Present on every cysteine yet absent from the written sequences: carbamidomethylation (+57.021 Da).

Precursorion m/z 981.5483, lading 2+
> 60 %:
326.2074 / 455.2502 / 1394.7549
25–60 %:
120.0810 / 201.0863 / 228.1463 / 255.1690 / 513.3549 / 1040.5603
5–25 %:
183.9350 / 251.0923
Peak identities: 326.2074 b3 | 455.2502 b4 | 1394.7549 y14 | 255.1690 b2 | 201.0863 int AE | 1040.5603 y10
Interpretation: [+27.9949]-LLAELPASVHALTGVDLSK, 40%

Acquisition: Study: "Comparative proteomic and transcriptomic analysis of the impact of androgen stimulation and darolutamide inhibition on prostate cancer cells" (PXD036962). Sample origin: Homo sapiens. Digestion was done with trypsin. Run on Q Exactive Plus, fragmented with HCD.